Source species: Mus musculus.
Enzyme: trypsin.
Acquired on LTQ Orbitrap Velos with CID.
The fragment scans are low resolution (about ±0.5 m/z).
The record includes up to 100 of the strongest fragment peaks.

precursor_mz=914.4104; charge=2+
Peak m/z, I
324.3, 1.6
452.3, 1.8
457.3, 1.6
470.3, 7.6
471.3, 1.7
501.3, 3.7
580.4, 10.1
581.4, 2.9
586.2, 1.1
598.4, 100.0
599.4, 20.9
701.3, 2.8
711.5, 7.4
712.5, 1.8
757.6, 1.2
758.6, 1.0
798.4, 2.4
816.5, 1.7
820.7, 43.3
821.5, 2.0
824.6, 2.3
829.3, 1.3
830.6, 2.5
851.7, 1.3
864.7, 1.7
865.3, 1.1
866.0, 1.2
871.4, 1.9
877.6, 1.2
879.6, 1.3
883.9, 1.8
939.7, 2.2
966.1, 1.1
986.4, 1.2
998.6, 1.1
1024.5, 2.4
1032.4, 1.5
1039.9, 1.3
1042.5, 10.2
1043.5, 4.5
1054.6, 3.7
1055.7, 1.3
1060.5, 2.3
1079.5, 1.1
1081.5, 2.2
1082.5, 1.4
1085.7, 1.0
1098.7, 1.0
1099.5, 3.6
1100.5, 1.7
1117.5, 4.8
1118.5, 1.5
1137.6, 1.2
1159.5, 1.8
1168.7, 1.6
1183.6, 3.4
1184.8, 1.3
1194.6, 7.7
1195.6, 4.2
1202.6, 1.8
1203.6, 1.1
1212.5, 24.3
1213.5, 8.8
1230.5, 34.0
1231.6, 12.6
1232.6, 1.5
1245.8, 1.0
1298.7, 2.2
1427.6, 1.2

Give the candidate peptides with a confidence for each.
TSPDEDEDDLLPPEQK [0.99]

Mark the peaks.
470.3: y8++
501.3: y4
580.4: y5-H2O
598.4: y5
599.4: y5 isotope
711.5: y6
712.5: y6 isotope
820.7: y14++
824.6: y7
939.7: y8
1054.6: y9
1055.7: y9 isotope
1099.5: b10-H2O
1100.5: b10-H2O isotope
1117.5: b10
1118.5: b10 isotope
1183.6: y10
1184.8: y10 isotope
1212.5: b11-H2O
1213.5: b11-H2O isotope
1230.5: b11
1231.6: b11 isotope
1298.7: y11

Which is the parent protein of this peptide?
Transcription factor E2-alpha (Tcf3, P15806), residues 525 to 540.